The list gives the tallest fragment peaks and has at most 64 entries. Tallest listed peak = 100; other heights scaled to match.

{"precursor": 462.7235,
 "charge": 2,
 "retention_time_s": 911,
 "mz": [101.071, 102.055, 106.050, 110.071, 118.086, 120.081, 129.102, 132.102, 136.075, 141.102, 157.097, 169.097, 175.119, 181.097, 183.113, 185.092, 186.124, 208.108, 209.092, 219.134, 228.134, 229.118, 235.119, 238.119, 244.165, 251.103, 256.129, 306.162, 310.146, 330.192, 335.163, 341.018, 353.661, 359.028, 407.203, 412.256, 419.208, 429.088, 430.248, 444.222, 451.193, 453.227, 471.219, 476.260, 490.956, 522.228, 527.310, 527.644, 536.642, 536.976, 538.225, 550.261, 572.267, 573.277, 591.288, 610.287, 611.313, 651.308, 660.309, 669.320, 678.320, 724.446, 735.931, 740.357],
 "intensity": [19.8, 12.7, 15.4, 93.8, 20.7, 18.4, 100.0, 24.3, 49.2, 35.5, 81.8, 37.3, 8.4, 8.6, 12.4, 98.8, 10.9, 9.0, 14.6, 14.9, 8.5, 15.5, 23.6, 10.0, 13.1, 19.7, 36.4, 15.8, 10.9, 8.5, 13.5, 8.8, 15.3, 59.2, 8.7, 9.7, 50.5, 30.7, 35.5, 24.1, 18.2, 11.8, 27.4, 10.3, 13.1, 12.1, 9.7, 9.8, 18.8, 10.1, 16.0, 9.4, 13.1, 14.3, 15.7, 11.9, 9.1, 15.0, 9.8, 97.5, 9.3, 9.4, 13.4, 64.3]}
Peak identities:
* 132.10 = y1
* 219.13 = y2
* 471.22 = y4
* 572.27 = y5
* 669.32 = y6
* 335.16 = y6(2+)
* 740.36 = y7
* 419.21 = y8(2+)
* 185.09 = b2
* 256.13 = b3
* 353.66 = b7(2+)
* 651.31 = y6-18
* 238.12 = b3-18
* 157.10 = a2
* 228.13 = a3
* 141.10 = int. PA-28
* 169.10 = int. PA
* 451.19 = int. PTDH
* 538.23 = int. PTDHS
* 110.07 = imm H
Ranking:
- SPAPTDHSL, 99%
Elemental formula: C39H61N11O15
Mass error: -2.6 ppm
Organism: Homo sapiens
Measured neutral mass: 923.432 Da
Stretches of unproven order: D6-H7

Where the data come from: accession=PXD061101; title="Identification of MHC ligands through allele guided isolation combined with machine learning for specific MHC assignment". The sample analysed here came from Homo sapiens. The study tests how the acetonitrile concentration used to elute MHC class I ligands from C18 cartridges changes which ligands are recovered, including modified peptides and allele-specific ligands. Immunoprecipitated MHC eluates from one cell line lysate were split and eluted with 5%, 20%, 35%, 50% acetonitrile or a sequential mix. The data also support a new MHC class I ligand prediction algorithm. Experimental condition: strain: LP-1; material: cell line MHC class I immunopeptides; extract: sequential acetonitrile elution (mix). Keep in mind that nobody digested this sample with a protease before measuring it. Acquired on Q Exactive with HCD.